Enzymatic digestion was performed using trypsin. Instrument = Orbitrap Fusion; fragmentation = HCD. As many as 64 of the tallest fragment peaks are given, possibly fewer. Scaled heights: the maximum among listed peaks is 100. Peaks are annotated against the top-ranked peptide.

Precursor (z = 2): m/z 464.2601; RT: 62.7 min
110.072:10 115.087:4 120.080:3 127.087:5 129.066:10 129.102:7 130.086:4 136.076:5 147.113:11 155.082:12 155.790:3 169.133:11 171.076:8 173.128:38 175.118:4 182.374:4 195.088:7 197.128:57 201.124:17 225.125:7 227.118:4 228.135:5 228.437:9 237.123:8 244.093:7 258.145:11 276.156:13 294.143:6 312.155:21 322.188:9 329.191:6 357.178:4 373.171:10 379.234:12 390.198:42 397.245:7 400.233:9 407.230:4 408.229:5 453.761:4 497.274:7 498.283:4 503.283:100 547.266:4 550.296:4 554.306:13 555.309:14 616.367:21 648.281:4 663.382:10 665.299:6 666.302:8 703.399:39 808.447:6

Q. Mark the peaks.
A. 129.102 y1-H2O; 130.086 y1-NH3; 147.113 y1; 173.128 internal IS-CO; 197.128 a2; 201.124 internal IS; 225.125 b2; 228.135 internal LN; 244.093 internal NE; 258.145 y2-H2O; 276.156 y2; 294.143 b3-H2O; 312.155 b3; 357.178 internal LNE; 373.171 y3-NH3; 390.198 y3; 400.233 y7-NH3^2; 407.230 b4-H2O; 503.283 y4; 616.367 y5; 703.399 y6

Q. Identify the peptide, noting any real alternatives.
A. [Gln->pyro-Glu]-QISLLNEK 0.99